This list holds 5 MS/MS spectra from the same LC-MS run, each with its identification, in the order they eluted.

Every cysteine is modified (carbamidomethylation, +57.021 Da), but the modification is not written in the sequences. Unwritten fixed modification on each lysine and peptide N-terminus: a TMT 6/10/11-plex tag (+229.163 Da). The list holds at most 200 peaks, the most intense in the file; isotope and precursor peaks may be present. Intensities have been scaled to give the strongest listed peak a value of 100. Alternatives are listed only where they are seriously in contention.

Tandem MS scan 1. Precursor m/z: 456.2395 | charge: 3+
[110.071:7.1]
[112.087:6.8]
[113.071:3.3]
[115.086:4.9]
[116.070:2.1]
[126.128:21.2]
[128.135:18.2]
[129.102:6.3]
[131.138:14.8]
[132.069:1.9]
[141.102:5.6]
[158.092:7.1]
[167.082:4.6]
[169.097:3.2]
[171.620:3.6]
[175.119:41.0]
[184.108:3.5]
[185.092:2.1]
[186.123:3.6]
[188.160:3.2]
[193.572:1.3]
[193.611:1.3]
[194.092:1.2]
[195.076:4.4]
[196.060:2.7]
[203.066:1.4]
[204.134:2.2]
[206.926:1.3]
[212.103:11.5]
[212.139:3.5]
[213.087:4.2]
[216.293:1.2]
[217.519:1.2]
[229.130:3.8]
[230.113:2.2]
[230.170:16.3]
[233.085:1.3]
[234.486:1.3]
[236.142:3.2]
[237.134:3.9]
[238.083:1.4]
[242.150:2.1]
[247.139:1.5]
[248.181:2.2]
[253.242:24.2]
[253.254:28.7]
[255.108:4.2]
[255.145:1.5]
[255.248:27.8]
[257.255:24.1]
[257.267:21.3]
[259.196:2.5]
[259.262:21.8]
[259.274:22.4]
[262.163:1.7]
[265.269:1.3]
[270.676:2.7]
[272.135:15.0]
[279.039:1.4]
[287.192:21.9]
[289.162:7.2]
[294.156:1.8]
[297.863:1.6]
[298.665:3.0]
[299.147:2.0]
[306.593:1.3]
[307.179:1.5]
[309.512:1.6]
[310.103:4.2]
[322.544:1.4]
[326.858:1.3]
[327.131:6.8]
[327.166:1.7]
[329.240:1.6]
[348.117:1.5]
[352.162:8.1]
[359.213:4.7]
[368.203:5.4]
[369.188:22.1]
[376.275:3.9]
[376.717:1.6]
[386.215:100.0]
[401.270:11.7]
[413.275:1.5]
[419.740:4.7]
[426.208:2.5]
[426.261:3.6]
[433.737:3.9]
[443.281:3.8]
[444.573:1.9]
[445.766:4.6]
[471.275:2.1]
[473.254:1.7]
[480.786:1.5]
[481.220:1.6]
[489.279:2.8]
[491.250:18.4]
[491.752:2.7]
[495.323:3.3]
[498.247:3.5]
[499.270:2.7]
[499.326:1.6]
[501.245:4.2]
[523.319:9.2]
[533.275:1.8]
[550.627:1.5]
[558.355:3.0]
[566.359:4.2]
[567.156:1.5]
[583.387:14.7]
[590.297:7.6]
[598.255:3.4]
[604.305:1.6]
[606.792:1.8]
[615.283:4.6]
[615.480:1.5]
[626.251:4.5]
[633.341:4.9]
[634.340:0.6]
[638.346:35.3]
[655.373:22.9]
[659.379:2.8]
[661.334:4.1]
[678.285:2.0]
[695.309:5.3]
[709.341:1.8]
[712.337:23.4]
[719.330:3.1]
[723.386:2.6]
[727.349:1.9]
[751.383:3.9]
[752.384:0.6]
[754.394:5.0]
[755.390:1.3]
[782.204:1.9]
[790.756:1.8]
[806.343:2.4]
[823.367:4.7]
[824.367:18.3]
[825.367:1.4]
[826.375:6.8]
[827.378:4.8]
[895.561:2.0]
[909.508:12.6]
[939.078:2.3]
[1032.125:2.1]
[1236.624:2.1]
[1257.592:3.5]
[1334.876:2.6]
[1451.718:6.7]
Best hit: GPRDPNDPNR
How sure: 99%
Other contenders: n/a
Modifications: only the fixed ones | Monoisotopic mass: 1365.6952 Da | Error: +1.1 ppm | Backbone bonds with an ion: 8 of 9 | Order not shown by the fragments: P2-R3
Matched peaks:
mz,ion
175.119,y1
289.162,y2
386.215,y3
193.611,y3 2+
501.245,y4
615.283,y5
712.337,y6
287.192,b1
270.676,b3 2+
655.373,b4
376.717,b5 2+
433.737,b6 2+
491.250,b7 2+
158.092,y1-NH3
272.135,y2-NH3
369.188,y3-NH3
598.255,y5-NH3
695.309,y6-NH3
523.319,b3-NH3
262.163,b3-NH3 2+
638.346,b4-NH3
368.203,b5-NH3 2+
259.196,a1
184.108,internal PN-CO
185.092,internal DP-CO
212.103,internal PN
213.087,internal DP
327.131,internal DPN
112.087,imm. R-NH3
230.170,whole tag
126.128,reporter ion
128.135,reporter ion
131.138,reporter ion
491.752,b7 2+ iso1

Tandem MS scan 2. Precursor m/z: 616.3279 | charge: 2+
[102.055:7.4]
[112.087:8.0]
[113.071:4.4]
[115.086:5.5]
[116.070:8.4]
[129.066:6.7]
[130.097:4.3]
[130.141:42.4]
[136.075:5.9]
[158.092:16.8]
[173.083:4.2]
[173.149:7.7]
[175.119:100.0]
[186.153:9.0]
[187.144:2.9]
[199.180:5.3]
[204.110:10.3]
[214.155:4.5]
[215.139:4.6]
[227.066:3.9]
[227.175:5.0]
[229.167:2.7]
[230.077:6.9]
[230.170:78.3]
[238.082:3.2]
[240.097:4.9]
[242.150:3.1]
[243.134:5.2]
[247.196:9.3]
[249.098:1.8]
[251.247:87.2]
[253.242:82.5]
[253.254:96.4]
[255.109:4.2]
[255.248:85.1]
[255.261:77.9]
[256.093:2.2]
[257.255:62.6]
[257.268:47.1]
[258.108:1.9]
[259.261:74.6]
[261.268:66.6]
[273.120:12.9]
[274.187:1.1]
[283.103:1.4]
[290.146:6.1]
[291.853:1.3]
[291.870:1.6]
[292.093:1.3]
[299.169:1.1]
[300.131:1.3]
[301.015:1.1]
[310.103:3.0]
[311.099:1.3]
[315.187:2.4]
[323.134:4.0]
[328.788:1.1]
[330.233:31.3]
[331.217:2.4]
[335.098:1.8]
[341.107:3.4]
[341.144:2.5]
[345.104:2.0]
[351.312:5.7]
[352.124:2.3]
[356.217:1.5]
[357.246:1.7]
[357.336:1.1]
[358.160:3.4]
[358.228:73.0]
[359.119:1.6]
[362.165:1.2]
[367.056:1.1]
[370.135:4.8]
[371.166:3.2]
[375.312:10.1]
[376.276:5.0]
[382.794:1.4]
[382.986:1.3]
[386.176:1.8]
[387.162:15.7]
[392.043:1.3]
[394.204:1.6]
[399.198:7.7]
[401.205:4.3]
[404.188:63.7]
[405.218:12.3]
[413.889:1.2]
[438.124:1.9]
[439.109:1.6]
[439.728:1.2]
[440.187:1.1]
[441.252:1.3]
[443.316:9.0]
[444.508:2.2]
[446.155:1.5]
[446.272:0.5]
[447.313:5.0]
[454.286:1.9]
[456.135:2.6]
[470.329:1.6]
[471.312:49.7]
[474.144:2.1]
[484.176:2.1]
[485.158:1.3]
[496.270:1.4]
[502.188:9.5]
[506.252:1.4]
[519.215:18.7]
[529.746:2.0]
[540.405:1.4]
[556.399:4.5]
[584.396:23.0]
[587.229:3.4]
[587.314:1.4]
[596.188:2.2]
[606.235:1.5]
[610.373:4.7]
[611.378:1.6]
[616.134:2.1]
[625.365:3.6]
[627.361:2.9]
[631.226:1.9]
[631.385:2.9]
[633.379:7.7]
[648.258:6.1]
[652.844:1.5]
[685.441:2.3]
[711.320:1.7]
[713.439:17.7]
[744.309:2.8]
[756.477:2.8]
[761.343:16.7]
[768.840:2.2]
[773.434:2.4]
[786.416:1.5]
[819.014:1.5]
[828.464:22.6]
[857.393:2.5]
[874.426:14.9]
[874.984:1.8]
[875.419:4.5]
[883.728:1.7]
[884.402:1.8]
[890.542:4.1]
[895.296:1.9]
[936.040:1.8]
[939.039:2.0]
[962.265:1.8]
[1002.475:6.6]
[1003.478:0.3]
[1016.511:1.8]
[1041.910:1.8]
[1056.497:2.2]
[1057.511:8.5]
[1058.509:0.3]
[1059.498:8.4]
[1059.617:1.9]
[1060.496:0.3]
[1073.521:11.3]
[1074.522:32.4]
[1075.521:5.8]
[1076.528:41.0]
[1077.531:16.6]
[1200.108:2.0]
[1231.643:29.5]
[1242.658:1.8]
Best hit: QILEDNDR
How sure: 99%
Other contenders: n/a
Modifications: only the fixed ones | Monoisotopic mass: 1230.6407 Da | Error: +0.4 ppm | Backbone bonds with an ion: 7 of 7 | Order not shown by the fragments: none
Matched peaks:
mz,ion
175.119,y1
290.146,y2
404.188,y3
519.215,y4
648.258,y5
761.343,y6
874.426,y7
358.228,b1
471.312,b2
584.396,b3
713.439,b4
828.464,b5
158.092,y1-NH3
273.120,y2-NH3
386.176,y3-H2O
387.162,y3-NH3
502.188,y4-NH3
631.226,y5-NH3
744.309,y6-NH3
857.393,y7-NH3
454.286,b2-NH3
330.233,a1
443.316,a2
556.399,a3
685.441,a4
1231.643,precursor
341.107,internal EDN-H2O
345.104,internal DND
356.217,internal ILE
358.160,internal LED
359.119,internal EDN
474.144,internal EDND
102.055,imm. E
112.087,imm. R-NH3
230.170,whole tag
130.141,reporter ion

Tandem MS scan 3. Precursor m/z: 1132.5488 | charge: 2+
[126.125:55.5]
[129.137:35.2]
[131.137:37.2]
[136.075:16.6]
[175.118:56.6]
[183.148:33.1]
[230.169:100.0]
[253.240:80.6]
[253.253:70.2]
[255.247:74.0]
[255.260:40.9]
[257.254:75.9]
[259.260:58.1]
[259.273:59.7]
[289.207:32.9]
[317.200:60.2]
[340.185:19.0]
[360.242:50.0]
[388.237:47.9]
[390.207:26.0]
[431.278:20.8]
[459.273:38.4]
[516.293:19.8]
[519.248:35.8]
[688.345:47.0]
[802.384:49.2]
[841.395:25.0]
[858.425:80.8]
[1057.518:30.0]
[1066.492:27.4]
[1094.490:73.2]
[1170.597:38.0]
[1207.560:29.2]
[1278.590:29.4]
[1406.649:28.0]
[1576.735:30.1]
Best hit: SAAGGDNYELAQPIEEQSR
How sure: 99%
Other contenders: n/a
Modifications: only the fixed ones | Monoisotopic mass: 2263.0920 Da | Error: -3.9 ppm | Backbone bonds with an ion: 13 of 18 | Order not shown by the fragments: G5-D6, Y8-E9, P13-E15, Q17-S18
Matched peaks:
mz,ion
175.118,y1
390.207,y3
519.248,y4
858.425,y7
1057.518,y9
1170.597,y10
1576.735,y13
317.200,b1
388.237,b2
459.273,b3
516.293,b4
688.345,b6
802.384,b7
1094.490,b9
1207.560,b10
1278.590,b11
1406.649,b12
841.395,y7-NH3
289.207,a1
360.242,a2
431.278,a3
1066.492,a9
340.185,internal PIE
136.075,imm. Y
230.169,whole tag
126.125,reporter ion
129.137,reporter ion
131.137,reporter ion

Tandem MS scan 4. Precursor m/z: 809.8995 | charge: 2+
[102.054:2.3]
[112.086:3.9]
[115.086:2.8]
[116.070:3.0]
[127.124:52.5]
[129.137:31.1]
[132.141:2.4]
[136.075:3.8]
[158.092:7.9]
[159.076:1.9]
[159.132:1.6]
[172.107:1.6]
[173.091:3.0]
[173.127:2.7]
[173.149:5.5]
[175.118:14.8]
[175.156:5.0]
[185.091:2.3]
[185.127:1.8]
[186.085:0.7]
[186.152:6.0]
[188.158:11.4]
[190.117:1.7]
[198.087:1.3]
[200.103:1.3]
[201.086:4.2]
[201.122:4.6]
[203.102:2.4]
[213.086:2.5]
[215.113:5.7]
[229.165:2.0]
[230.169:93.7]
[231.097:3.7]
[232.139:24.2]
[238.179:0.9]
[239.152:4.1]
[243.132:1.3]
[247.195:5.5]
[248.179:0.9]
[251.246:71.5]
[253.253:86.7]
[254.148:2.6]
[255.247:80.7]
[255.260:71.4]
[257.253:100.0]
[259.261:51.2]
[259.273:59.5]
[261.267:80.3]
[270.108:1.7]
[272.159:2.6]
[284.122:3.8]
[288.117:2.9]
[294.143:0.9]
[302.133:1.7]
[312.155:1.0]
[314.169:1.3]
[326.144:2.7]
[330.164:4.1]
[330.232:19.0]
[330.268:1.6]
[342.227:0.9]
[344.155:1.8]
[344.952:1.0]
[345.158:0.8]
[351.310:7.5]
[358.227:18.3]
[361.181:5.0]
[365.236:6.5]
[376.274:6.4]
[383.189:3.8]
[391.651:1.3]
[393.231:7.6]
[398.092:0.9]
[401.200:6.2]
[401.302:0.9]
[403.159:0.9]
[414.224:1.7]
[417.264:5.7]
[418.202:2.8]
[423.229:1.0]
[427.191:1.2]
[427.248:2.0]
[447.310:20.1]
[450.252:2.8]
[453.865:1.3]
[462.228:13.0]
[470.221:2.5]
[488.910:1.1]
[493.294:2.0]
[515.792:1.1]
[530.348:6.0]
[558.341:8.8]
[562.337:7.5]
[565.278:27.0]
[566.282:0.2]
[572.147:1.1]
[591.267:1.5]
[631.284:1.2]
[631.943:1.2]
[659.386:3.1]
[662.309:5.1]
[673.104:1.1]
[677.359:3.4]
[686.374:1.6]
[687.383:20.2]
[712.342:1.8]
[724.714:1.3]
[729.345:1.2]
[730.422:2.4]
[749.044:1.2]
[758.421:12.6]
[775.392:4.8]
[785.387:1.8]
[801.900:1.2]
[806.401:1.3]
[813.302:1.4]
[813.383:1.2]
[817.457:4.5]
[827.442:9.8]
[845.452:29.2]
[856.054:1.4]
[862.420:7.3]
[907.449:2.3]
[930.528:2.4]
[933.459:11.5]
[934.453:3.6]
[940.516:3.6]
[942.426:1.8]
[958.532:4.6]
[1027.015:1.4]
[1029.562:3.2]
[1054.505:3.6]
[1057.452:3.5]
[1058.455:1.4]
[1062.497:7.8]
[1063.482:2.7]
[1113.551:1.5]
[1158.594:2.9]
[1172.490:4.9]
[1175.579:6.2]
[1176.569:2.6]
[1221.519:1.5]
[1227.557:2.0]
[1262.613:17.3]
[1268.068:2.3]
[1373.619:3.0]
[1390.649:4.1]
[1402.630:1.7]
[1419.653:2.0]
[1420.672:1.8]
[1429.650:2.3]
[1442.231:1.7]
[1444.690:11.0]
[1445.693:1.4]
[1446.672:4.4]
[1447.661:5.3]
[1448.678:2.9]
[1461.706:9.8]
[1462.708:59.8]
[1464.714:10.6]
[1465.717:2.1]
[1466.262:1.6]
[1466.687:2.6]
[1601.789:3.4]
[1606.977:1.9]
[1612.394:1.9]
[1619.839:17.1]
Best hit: YGDFTEDDAK
How sure: 90%
Other contenders: n/a
Modifications: only the fixed ones | Monoisotopic mass: 1617.7928 Da | Error: -5.2 ppm | Backbone bonds with an ion: 9 of 9 | Order not shown by the fragments: none
Matched peaks:
mz,ion
376.274,y1
447.310,y2
562.337,y3
677.359,y4
806.401,y5
907.449,y6
1054.505,y7
393.231,b1
450.252,b2
565.278,b3
712.342,b4
813.383,b5
942.426,b6
1057.452,b7
1172.490,b8
365.236,a1
102.054,imm. E
136.075,imm. Y
230.169,whole tag
127.124,reporter ion
129.137,reporter ion
566.282,b3 iso1
1058.455,b7 iso1
Likely co-fragmented peptide: QSLEASLAETEGR, 2+, precursor 810.42. Ions: y1 175.118, y2 232.139, y3 361.181, y4 462.228, b3 558.341, y5 591.267, y6 662.309, b4 687.383, b5 758.421, y7 775.392, b6 845.452, y8 862.420, y9 933.459, b7 958.532, y10 1062.497, y11 1175.579, y12 1262.613

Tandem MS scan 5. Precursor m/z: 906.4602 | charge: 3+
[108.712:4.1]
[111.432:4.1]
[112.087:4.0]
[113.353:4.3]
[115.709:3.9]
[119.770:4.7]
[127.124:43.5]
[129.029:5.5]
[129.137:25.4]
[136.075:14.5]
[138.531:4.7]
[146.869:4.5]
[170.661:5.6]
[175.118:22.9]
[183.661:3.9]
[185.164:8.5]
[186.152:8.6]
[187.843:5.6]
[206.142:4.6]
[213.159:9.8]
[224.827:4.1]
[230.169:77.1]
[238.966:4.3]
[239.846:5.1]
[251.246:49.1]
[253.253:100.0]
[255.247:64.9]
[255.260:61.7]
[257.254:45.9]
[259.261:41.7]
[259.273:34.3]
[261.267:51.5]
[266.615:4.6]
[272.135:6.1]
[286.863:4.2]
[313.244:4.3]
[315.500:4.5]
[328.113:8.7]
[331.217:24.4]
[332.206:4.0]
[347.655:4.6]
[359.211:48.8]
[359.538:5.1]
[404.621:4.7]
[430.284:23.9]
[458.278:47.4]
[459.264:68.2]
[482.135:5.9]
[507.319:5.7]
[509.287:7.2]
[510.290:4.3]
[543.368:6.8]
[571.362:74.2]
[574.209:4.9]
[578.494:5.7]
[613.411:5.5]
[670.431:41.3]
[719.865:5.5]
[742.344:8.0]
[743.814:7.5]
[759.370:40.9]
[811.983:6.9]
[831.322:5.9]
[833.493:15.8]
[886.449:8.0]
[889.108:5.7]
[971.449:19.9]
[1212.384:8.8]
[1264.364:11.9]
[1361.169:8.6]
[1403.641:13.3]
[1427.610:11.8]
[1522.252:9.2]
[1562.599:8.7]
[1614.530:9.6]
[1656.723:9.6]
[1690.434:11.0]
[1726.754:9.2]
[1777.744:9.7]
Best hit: EVIVYPDDDNKPDQGDGLNR
How sure: 90%
Other contenders: n/a
Modifications: only the fixed ones | Monoisotopic mass: 2716.3710 Da | Error: -4.5 ppm | Backbone bonds with an ion: 9 of 19 | Order not shown by the fragments: P6-K11, P12-D13, Q14-D16, G17-N19
Matched peaks:
mz,ion
175.118,y1
459.264,y4
759.370,y7
971.449,y9
359.211,b1
458.278,b2
571.362,b3
670.431,b4
833.493,b5
272.135,y2-NH3
742.344,y7-NH3
331.217,a1
430.284,a2
543.368,a3
328.113,internal PDD
112.087,imm. R-NH3
136.075,imm. Y
230.169,whole tag
127.124,reporter ion
129.137,reporter ion

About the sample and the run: Sample: Mytilus galloprovincialis. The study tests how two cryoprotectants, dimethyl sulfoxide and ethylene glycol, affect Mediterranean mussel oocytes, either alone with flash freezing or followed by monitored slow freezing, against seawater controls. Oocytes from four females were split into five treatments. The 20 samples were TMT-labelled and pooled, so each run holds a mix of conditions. Sample conditions: material: oocytes; multiplexed conditions: seawater control, DMSO 1.5 M, ethylene glycol 1.5 M, each cryoprotectant with flash freezing or monitored slow freezing; fraction: 1. Protein digestion was performed with trypsin. These spectra were measured on LTQ Orbitrap Elite.